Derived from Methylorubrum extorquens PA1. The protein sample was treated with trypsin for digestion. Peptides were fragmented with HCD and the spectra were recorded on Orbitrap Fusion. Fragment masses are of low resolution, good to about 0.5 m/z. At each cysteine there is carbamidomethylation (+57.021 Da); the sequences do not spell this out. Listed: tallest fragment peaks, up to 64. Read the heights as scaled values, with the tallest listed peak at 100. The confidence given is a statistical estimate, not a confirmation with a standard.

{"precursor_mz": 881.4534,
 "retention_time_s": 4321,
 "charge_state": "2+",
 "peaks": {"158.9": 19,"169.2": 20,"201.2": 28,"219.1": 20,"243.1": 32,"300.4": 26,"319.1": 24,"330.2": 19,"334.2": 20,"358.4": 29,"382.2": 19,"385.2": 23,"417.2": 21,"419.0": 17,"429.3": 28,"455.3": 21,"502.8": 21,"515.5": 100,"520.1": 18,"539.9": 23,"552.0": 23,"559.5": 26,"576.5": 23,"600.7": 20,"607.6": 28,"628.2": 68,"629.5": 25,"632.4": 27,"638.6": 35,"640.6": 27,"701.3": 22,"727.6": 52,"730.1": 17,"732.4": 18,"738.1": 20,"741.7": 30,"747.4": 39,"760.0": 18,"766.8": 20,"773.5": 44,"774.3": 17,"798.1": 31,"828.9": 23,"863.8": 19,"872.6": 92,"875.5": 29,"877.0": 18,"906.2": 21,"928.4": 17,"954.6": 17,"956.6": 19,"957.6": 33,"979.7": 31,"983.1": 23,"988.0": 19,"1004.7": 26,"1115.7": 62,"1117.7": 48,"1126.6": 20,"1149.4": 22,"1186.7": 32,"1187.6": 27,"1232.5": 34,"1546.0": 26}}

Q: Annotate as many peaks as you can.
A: {"y5": 515.5, "prec-H2O++": 872.6, "y6": 628.2, "y11": 1115.7, "y7": 727.6, "y9": 957.6, "y12": 1186.7, "b2-H2O": 201.2, "b4-H2O": 429.3, "y12 M+1": 1187.6, "y3": 319.1, "b5": 576.5, "b2": 219.1, "b3": 334.2}

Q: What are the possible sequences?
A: FADLEAGTETVLPVSGR
Match confidence: 99%

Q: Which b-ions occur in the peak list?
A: b2, b3 and b5.

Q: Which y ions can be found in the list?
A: y3, y5, y6, y7, y9, y11 and y12.

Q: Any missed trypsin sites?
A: No site was missed.

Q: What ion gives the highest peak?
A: The signal at m/z 515.5 is annotated y5: the last 5 residues (PVSGR), charge 1+.